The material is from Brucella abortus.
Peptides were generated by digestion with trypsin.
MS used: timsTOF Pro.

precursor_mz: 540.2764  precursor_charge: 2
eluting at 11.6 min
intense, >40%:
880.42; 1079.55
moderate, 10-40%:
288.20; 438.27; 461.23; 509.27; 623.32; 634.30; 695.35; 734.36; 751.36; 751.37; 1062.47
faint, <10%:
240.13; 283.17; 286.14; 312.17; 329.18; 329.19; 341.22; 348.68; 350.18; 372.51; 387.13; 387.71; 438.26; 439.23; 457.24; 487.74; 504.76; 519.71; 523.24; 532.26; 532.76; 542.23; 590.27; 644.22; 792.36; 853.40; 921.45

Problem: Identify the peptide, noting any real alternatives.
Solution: AKEQGYDIR [99%]

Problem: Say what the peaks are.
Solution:
288.20,y2
329.18,b3
439.23,b4-H2O
457.24,b4
504.76,y8(2+)
623.32,y5
734.36,y6-NH3
751.37,y6
792.36,b7
880.42,y7
1079.55,precursor

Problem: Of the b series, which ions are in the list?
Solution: b3, b4 and b7.

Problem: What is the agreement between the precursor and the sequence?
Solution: Expected m/z 540.2776; deviation -2.3 ppm.

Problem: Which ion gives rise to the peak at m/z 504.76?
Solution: Ion y8(2+) is the peak at m/z 504.76: the last 8 residues (KEQGYDIR), charge 2+.

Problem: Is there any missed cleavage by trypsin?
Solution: Yes, 1: after K2.